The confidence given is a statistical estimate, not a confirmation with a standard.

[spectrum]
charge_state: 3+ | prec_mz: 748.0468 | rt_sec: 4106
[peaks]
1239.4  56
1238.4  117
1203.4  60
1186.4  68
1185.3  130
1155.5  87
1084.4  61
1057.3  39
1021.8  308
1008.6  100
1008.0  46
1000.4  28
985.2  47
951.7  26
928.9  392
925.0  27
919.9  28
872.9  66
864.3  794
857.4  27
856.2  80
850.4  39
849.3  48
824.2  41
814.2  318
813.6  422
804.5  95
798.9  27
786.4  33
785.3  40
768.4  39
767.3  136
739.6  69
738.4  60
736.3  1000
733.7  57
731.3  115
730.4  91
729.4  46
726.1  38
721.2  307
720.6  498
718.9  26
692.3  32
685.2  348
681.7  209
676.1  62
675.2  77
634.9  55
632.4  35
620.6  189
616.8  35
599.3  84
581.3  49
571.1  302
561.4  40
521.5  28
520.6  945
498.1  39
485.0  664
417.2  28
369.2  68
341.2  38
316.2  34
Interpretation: EAWETWAEVTAPQRGEILR
Confidence in the match: confident, 99%
Elemental formula: C100H152N28O31 | Mass error: +0.3 ppm | Share of listed intensity explained: 58% | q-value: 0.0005 | Protein: aldehyde dehydrogenase (NAD(+)) (A0A8W8HYG4) | Location: 96-114 | Organism: Magallana gigas | Observed mass: 2241.119 Da
Fragment annotation: y8++ = 485.0 | y9++ = 520.6 | y10++ = 571.1 | y11++ = 620.6 | y12++ = 685.2 | y13++ = 720.6 | y14++ = 813.6 | y15++ = 864.3 | y16++ = 928.9 | y17++ = 1021.8 | y17+++ = 681.7 | y18++ = 1057.3 | b10 = 1203.4 | y14-H2O++ = 804.5 | b3-H2O = 369.2 | b4-H2O = 498.1 | b5-H2O = 599.3 | b6-H2O = 785.3

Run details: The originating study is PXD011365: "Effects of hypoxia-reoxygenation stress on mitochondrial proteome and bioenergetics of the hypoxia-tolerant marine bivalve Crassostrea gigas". The analysed material came from Magallana gigas. Sample conditions: material: gill mitochondria. Digestion was done with trypsin. Fragmentation by CID. MS2 resolution: low (0.5 m/z tolerance).